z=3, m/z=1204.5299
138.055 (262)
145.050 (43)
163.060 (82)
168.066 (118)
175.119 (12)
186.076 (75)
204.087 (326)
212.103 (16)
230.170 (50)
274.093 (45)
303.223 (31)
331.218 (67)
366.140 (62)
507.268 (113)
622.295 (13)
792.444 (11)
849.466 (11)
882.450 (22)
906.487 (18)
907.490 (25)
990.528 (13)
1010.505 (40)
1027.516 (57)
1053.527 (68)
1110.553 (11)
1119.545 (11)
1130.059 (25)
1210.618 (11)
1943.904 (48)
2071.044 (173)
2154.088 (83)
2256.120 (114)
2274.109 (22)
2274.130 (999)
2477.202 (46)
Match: (tmt)-TPMTN(HexNAc2Hex7)SSIQFLDNAFR (confidence 90%)
Elemental formula: C146[13C]4H240N25[15N]O73S; Matched intensity: 78%; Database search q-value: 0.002; Protein: N-acetylglucosamine-6-sulfatase (GNS, P15586); Order not fixed by the main ion series: P2-S6, S7-I8, F10-L11, N13-F15
Peak labels: {"HexNAc fragment oxonium": 138.055, "HexNAc-2H2O oxonium": 168.066, "y1": 175.119, "HexNAc-H2O oxonium": 186.076, "HexNAc oxonium": 204.087, "intact tag": 230.170, "a1": 303.223, "b1": 331.218, "HexHexNAc oxonium": 366.140, "y4": 507.268, "y5": 622.295, "y7": 882.450, "y8": 1010.505, "y10": 1210.618, "Y0": 2071.044, "Y1": 2274.130, "Y2": 2477.202}

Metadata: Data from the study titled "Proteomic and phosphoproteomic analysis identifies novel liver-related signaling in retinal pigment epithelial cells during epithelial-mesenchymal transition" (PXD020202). Source species: Homo sapiens. Urea lysis, reduction/alkylation, trypsin digestion, TMT 10-plex labelling, high-pH reversed-phase fractionation (24 global, 12 Fe3+-IMAC phospho fractions), nano C18 LC on Q Exactive, data-dependent HCD top 12. Recorded for this sample: strain: hiPSC-derived retinal pigment epithelium (from IMR-90 fibroblast iPSCs); material: cells. Enzymatic digestion was performed using trypsin. The experiment used Q Exactive as its mass spectrometer. The peak lists were processed by MaxQuant, which moves fragments of known charge to their 1+ m/z.